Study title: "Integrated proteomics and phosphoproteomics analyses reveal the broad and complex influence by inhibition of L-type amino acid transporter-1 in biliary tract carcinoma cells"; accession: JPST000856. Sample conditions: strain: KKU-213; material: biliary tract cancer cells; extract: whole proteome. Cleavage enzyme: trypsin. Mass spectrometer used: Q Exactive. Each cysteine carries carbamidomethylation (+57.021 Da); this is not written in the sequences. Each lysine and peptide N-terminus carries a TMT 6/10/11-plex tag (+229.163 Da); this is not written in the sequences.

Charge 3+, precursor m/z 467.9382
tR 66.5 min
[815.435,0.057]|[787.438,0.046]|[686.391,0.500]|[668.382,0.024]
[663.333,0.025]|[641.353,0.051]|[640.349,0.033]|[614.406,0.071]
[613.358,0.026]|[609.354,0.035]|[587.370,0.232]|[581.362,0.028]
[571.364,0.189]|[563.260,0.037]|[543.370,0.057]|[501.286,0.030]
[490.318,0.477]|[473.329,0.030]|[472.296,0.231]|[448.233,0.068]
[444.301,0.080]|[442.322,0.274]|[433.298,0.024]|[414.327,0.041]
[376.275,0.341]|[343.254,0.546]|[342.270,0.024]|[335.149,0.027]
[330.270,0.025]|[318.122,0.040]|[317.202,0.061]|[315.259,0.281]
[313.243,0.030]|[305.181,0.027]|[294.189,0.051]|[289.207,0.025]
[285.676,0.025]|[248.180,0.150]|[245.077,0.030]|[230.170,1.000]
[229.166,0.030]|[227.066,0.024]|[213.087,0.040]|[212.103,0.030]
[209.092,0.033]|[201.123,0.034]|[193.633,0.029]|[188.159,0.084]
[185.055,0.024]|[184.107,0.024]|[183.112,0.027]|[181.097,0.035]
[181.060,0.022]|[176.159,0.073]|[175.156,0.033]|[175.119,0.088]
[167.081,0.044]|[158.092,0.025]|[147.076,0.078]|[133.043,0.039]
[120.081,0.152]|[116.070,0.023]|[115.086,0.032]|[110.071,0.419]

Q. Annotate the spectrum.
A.
230.170 → tag ion
343.254 → b1
686.391 → b4
490.318 → y2
376.275 → y1
315.259 → a1
442.322 → b2
587.370 → y3
571.364 → b3
543.370 → a3
815.435 → b5
294.189 → y3++
787.438 → a5
414.327 → a2
212.103 → internal PN
245.077 → internal ED
285.676 → y3-NH3++
668.382 → b4-H2O
227.066 → internal ED-H2O
184.107 → internal PN-CO

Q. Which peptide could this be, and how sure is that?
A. IVEDEPNK - high, 99%

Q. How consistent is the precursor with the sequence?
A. The mass error is +0.8 ppm, as the calculated m/z is 467.9378.